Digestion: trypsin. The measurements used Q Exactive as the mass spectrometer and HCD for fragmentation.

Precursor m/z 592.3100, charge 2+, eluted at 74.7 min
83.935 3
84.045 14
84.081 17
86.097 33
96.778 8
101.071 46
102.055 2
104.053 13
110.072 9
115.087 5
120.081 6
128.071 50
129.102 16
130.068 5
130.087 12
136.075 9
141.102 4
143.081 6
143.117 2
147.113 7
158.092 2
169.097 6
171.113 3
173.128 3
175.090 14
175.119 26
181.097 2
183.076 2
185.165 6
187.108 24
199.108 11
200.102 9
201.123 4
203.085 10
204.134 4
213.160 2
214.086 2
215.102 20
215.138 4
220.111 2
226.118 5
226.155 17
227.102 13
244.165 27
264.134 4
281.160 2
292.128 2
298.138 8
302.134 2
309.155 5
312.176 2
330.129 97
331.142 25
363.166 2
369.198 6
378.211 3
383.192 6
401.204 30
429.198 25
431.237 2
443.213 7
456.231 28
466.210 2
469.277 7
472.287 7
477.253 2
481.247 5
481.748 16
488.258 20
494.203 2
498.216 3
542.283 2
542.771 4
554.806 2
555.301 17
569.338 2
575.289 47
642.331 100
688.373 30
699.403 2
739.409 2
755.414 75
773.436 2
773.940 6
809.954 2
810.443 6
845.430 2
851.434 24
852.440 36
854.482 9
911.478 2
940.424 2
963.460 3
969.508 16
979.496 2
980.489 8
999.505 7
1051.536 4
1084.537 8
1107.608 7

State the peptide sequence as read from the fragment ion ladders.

The precursor at m/z 592.3100 with charge 2+ has a neutral mass of 1182.605 Da.

y ions read from the C-terminal end; the starting point is water plus a proton (19.018):
y1 175.119: +156.101 = R
y2 312.176: +137.057 = H
y3 369.198: +57.022 = G
y4 456.231: +87.033 = S
y5 555.301: +99.070 = V
y6 642.331: +87.030 = S
y7 755.414: +113.083 = L/I
y8 854.482: +99.068 = V
y9 969.508: +115.026 = D
y10 1084.537: +115.029 = D
Last y ion to MH+: 99.08 = V

b series (read from the N-terminus; start 1.007, a proton):
b2 215.102: +214.095 = tentatively D + V, order unknown
b3 330.129: +115.027 = D
b4 429.198: +99.069 = V
b5 542.283: +113.085 = L/I

The assignment is VDDVISVSGHR, and calculation gives its mass as 1182.599 Da. Telling L from I takes more than these masses.

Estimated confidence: firm
Marked peaks:
m/z 86.097: imm L/I
m/z 110.072: imm H
m/z 158.092: y1-NH3
m/z 173.128: internal IS-CO
m/z 175.119: y1
m/z 185.165: internal VI-CO
m/z 187.108: a2
m/z 201.123: internal IS
m/z 213.160: internal VI
m/z 215.102: b2
m/z 302.134: a3
m/z 312.176: y2
m/z 330.129: b3
m/z 369.198: y3
m/z 378.211: y7++
m/z 401.204: a4
m/z 429.198: b4
m/z 443.213: internal DDVI
m/z 456.231: y4
m/z 542.283: b5
m/z 542.771: y10++
m/z 555.301: y5
m/z 642.331: y6
m/z 755.414: y7
m/z 854.482: y8
m/z 969.508: y9
m/z 1084.537: y10